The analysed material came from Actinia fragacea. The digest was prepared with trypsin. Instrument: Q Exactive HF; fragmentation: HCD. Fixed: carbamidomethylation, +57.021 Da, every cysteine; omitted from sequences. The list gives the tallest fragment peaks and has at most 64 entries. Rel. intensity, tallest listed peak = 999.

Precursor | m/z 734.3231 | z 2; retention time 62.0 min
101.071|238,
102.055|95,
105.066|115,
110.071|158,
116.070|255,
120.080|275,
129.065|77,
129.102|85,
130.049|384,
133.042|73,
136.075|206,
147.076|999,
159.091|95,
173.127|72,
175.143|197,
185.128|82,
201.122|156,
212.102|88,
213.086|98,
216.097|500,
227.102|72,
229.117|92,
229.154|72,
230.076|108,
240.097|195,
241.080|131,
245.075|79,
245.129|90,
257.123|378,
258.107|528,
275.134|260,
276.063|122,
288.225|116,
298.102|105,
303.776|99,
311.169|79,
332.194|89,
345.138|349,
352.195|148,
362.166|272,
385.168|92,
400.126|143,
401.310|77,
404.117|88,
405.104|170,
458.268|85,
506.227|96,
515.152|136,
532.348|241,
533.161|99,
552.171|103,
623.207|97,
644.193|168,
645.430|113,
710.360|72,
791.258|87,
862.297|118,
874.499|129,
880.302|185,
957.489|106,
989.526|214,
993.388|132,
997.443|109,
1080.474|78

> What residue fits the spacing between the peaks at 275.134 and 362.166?
Gap of 87.032 observed, consistent with residue mass 87.032 for serine (S).

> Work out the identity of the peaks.
147.076 = y1 +Q; 275.134 = y2 +Q; 362.166 = y3 +S; 258.107 = b2 +EQ; 533.161 = b4 +CD; 880.302 = b7 +EFA; 993.388 = b8 +L; 129.065 = y1-H2O; 130.049 = y1-NH3; 257.123 = y2-H2O; 345.138 = y3-NH3; 240.097 = b2-H2O; 241.080 = b2-NH3; 400.126 = b3-H2O; 515.152 = b4-H2O; 644.193 = b5-H2O; 791.258 = b6-H2O; 862.297 = b7-H2O; 102.055 = a1; 173.127 = LS-CO internal; 185.128 = AL internal; 201.122 = LS internal; 216.097 = SQ internal; 245.075 = DE internal; 276.063 = CD internal; 332.194 = FAL internal; 405.104 = CDE internal; 552.171 = CDEF internal; 101.071 = Imm-Q; 120.080 = Imm-F; 133.042 = Imm-C(cam)

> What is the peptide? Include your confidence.
EQCDEFALLSQQ (0.99)

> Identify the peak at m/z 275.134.
The ion y2 gives the peak at m/z 275.134; it corresponds to the last 2 residues (QQ), charge 1+.

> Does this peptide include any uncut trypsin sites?
Zero missed sites.

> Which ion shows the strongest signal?
The peak at m/z 147.076 is y1: the last residue (Q), charge 1+.

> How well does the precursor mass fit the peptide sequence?
Referenced to the computed m/z of 734.3247, the error is -2.1 ppm.